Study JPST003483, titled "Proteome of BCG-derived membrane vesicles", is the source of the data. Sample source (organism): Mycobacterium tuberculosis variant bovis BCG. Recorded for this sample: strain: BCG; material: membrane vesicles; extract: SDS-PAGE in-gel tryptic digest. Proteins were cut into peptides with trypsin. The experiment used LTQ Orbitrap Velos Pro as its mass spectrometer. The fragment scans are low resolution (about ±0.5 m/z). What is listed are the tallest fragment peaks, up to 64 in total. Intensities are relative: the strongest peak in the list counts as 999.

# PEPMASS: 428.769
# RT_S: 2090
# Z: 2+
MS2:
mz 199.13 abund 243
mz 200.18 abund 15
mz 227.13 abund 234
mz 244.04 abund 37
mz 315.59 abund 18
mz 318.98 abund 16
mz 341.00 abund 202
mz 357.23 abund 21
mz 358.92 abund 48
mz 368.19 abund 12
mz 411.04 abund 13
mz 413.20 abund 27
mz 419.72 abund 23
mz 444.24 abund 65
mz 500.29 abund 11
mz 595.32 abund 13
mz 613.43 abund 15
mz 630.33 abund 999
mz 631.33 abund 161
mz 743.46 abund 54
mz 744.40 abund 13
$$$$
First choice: LLWSLPK
Certainty: 99%
Also possible: none
PTMs: none | Chemical formula: C43H69N9O9 | Theoretical neutral mass: 855.5218 Da | Explained intensity: 85% | Protein's organism: Mycobacterium tuberculosis | Stretches of unproven order: P6-K7
Peak labels:
- 199.13: a2
- 227.13: b2
- 244.04: y2
- 357.23: y3
- 413.20: b3
- 419.72: precursor-18^2
- 444.24: y4
- 500.29: b4
- 595.32: b5-18
- 630.33: y5
- 631.33: y5+i
- 743.46: y6
- 744.40: y6+i